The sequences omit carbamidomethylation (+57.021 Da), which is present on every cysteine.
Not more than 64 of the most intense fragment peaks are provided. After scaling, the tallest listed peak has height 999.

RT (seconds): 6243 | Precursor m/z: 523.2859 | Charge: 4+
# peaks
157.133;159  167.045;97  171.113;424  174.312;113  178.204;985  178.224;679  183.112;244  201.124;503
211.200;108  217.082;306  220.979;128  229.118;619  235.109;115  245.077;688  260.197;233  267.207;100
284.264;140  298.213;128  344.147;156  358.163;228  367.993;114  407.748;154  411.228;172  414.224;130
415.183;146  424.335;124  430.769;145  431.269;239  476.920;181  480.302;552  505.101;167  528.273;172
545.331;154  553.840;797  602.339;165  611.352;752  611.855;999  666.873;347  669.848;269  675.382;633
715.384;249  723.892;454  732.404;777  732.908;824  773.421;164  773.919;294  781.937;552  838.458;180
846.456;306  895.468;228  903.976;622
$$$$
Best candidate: GLIDEVNQDFTSRINKLK (prob. 0.99)
Mods: none; Formula: C91H152N26O30; Calculated monoisotopic mass: 2089.1168 Da; Precursor mass error: -1.1 ppm; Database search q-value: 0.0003; Precursor neutral mass: 2089.114 Da; Stretches of unproven order: G1-L2, T11-K16, L17-K18
Ion assignments: 260.197 (y2), 480.302 (y8++), 553.840 (y9++), 611.352 (y10++), 675.382 (y11++), 732.404 (y12++), 781.937 (y13++), 846.456 (y14++), 903.976 (y15++), 171.113 (b2), 528.273 (b5), 545.331 (y9-NH3++), 666.873 (y11-NH3++), 723.892 (y12-NH3++), 773.421 (y13-NH3++), 895.468 (y15-NH3++), 201.124 (internal-ID-CO), 217.082 (internal-DE-CO), 229.118 (internal-ID), 245.077 (internal-DE), 344.147 (internal-DEV), 358.163 (internal-IDE), 611.855 (y10++ isotope), 732.908 (y12++ isotope), 773.919 (y13-NH3++ isotope)

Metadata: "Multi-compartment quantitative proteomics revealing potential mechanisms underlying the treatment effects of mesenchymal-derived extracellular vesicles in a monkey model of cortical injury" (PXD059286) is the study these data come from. The sample originates from Macaca mulatta. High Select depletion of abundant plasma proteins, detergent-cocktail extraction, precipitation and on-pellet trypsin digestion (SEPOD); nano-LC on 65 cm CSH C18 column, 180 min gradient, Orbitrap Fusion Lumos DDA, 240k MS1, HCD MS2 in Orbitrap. Sample conditions: material: depleted plasma; health: cortical injury of primary motor cortex; time: 14 days after injury (before second infusion). The sample was digested using trypsin. Spectra were acquired by HCD fragmentation; the instrument was Orbitrap Fusion Lumos.